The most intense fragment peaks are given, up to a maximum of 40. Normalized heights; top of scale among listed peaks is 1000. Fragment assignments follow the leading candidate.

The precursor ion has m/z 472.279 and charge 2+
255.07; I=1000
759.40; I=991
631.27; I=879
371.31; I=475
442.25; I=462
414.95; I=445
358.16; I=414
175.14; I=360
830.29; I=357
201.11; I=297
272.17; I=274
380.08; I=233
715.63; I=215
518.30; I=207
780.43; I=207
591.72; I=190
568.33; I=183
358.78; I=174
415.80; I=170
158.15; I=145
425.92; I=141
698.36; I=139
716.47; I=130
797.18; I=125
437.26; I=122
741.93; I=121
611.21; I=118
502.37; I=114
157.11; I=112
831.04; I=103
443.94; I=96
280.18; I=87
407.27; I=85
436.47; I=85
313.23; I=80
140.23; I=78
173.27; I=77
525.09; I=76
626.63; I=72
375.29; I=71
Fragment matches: 157.11 -> a(2)+, 313.23 -> b(3)+, 358.16 -> y(3)-NH3+, 375.29 -> y(3)+, 380.08 -> y(6)++, 518.30 -> y(4)+, 631.27 -> y(5)+, 698.36 -> b(6)+, 759.40 -> y(6)+, 780.43 -> b(7)-NH3+, 797.18 -> b(7)+, 830.29 -> y(7)+
ID: IAQLE(me)EVK
Match confidence: 0.75
Runners-up: IAQLEE(me)VK (0.15)
The doubt is over which residue is modified.
Source protein: ATP synthase peripheral stalk subunit b, mitochondrial (Atp5pb, Q9CQQ7); Residues: 132-139; Organism: Mus musculus; Observed mass: 942.543 Da

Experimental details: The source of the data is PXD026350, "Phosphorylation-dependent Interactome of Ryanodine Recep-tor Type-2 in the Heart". Sample from Mus musculus. Sample conditions: material: heart ventricle lysate. Peptides were produced with trypsin as the protease. Fragmentation: CID; instrument: LTQ Orbitrap Discovery. Fragments were measured at unit resolution, so match them within 0.5 m/z.